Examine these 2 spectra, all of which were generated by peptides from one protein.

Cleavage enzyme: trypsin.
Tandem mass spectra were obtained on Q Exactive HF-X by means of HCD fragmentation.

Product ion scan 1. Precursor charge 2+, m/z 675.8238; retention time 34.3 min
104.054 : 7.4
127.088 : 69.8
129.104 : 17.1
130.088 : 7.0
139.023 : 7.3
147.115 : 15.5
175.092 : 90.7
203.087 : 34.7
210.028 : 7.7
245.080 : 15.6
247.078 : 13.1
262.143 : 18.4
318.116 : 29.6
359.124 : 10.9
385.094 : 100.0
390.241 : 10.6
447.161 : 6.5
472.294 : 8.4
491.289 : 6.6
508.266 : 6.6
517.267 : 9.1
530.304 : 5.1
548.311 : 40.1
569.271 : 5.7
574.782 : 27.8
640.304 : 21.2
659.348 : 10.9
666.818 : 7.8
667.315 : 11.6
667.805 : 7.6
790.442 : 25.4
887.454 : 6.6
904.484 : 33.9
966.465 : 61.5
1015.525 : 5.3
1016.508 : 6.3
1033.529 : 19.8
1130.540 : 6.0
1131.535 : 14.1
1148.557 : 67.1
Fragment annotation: 147.115 = y1, 262.143 = y2, 390.241 = y3, 491.289 = y4, 548.311 = y5, 790.442 = y7, 904.484 = y8, 1033.529 = y9, 517.267 = y9^2, 1148.557 = y10, 574.782 = y10^2, 640.304 = y11^2, 203.087 = b2, 318.116 = b3, 447.161 = b4, 129.104 = y1-18, 130.088 = y1-17, 530.304 = y5-18, 659.348 = y6-18, 887.454 = y8-17, 1015.525 = y9-18, 1016.508 = y9-17, 508.266 = y9-18^2, 1130.540 = y10-18, 1131.535 = y10-17, 175.092 = a2, 666.818 = prec-18^2, 667.315 = prec-17^2, 245.080 = int DE, 247.078 = int MD, 359.124 = int DEN, 104.054 = immonium M
Proposed peptide: AMDENLEGTKDK (confidence 99%)

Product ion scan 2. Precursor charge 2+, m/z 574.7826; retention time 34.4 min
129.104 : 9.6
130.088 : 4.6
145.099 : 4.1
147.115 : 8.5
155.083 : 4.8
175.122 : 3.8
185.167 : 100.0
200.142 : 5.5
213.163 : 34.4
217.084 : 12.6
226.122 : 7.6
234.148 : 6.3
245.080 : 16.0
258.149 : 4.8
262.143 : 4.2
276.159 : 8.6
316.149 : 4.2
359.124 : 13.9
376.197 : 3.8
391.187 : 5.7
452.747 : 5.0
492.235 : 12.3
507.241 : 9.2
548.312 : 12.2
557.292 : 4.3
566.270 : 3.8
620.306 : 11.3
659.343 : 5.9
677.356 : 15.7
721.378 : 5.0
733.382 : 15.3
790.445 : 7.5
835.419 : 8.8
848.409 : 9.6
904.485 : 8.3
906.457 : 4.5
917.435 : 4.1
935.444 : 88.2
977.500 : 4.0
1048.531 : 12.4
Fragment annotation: 147.115 = y1, 262.143 = y2, 548.312 = y5, 677.356 = y6, 790.445 = y7, 904.485 = y8, 452.747 = y8^2, 245.080 = b2, 359.124 = b3, 129.104 = y1-18, 130.088 = y1-17, 659.343 = y6-18, 217.084 = a2, 566.270 = prec-17^2
Proposed peptide: DENLEGTKDK (confidence 99%)

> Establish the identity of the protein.
Pyruvate kinase (pyk, A0AB35G0F5, Leuconostoc gelidum).

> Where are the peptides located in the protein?
AMDENLEGTKDK (93-104), DENLEGTKDK (95-104).

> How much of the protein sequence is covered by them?
covered=12; length=473 residues; coverage=3%